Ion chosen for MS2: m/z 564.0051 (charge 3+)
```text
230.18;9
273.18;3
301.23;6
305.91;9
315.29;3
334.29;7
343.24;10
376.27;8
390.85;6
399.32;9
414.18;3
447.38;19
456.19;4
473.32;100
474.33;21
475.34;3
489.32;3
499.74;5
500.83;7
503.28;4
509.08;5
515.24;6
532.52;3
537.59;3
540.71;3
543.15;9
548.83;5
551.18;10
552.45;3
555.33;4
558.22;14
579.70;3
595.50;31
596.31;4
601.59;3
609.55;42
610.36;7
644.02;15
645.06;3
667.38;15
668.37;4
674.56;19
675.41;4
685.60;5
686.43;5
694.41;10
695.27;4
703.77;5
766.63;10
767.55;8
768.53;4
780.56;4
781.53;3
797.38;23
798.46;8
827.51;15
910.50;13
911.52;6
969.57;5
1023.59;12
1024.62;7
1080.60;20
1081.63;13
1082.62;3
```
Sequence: (tmt)-IPQNDLLGHPK(tmt)
Certainty: very low, 35%
Runners-up: (tmt)-LPQNDLLGHPK(tmt), very low, 30%; (tmt)-LPQNDILGHPK(tmt), very low, 30%
Precursor neutral mass: 1688.993 Da
Ion assignments (top candidate):
376.27 → y1
473.32 → y2
305.91 → y3²⁺
667.38 → y4
334.29 → y4²⁺
780.56 → y5
447.38 → y6²⁺
674.56 → y10²⁺
343.24 → b1
797.38 → b5
399.32 → b5²⁺
910.50 → b6
1023.59 → b7
1080.60 → b8
609.55 → b9²⁺
503.28 → b7-H2O²⁺
315.29 → a1
558.22 → p-H2O³⁺
474.33 → y2 M+1
668.37 → y4 M+1
798.46 → b5 M+1
911.52 → b6 M+1
1024.62 → b7 M+1
1081.63 → b8 M+1

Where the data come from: The specimen is from Rattus norvegicus. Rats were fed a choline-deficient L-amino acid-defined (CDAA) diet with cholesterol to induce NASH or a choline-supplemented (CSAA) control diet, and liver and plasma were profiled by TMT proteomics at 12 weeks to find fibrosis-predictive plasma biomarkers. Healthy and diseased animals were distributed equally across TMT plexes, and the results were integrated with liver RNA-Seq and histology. The sample: strain: Han Wistar (RjHan:WI); time: 12 weeks on diet; diet: CDAA and CSAA animals mixed in one TMT plex. The digest was prepared with trypsin. Acquired on Orbitrap Fusion Lumos with CID. Expect fragment mass errors of up to 0.5 m/z.